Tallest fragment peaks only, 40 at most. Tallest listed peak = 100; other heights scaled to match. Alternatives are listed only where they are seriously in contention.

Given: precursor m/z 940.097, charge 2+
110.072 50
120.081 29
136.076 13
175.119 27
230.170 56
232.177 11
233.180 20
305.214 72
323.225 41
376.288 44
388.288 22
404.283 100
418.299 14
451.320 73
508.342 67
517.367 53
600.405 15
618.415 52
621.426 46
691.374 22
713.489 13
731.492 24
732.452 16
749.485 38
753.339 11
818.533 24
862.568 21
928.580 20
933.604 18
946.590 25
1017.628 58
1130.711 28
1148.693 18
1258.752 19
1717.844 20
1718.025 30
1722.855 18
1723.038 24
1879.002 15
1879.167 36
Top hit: [TMTpro]-VLTLSQAIQLGK[TMTpro]
Chance of being right: 0.99
Matched intensity: 63%; Bonds covered: 11 of 11; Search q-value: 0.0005; Protein: Microtubule-actin cross-linking factor 1, isoforms 1/2/3/4/5 (MACF1, Q9UPN3); Species: Homo sapiens; Order taken from the database: none
Identified fragments:
110.072 50 unknown
120.081 29 unknown
136.076 13 unknown
175.119 27 unknown
230.170 56 unknown
232.177 11 unknown
233.180 20 unknown
305.214 72 intact tag
323.225 41 unknown
376.288 44 a1
388.288 22 unknown
404.283 100 b1
418.299 14 unknown
451.320 73 y1
508.342 67 y2
517.367 53 b2
600.405 15 b3-H2O
618.415 52 b3
621.426 46 y3
691.374 22 unknown
713.489 13 b4-H2O
731.492 24 b4
732.452 16 y4-NH3
749.485 38 y4
753.339 11 unknown
818.533 24 b5
862.568 21 y5
928.580 20 b6-H2O
933.604 18 y6
946.590 25 b6
1017.628 58 b7
1130.711 28 b8
1148.693 18 y8
1258.752 19 unknown
1717.844 20 unknown
1718.025 30 unknown
1722.855 18 unknown
1723.038 24 unknown
1879.002 15 unknown
1879.167 36 unknown

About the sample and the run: Organism of origin: Homo sapiens. Proteolytic enzyme: trypsin. Spectra from Q Exactive HF-X. Charge deconvolution was applied to those fragments whose charge was readable.